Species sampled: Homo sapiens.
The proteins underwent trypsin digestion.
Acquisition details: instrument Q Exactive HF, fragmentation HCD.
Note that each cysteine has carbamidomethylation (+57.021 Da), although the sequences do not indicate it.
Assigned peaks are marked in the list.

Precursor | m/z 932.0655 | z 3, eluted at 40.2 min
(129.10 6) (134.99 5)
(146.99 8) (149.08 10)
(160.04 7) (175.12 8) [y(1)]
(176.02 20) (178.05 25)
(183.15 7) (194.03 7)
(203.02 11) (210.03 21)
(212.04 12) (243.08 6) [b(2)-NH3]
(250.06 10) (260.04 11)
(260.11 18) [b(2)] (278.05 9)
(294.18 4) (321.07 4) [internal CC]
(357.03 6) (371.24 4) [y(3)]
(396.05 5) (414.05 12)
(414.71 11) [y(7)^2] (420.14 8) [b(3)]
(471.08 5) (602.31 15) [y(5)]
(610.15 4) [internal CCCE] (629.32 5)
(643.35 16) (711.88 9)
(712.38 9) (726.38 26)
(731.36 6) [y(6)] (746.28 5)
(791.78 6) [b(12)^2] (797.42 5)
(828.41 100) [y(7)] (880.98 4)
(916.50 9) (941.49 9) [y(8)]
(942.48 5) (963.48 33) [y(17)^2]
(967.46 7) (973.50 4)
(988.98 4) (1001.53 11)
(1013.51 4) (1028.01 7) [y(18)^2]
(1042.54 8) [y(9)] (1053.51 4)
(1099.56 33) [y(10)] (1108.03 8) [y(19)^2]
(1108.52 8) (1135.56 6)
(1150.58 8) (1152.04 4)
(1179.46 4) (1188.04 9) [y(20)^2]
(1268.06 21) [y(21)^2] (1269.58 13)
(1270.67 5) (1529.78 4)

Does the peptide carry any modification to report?
No modification to report.

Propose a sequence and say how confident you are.
MQCCCEPGRCWGIGTIPEACPVR [confident]

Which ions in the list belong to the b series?
b2, b3 and b12.

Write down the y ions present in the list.
y1, y3, y5, y6, y7, y8, y9, y10, y17, y18, y19, y20 and y21.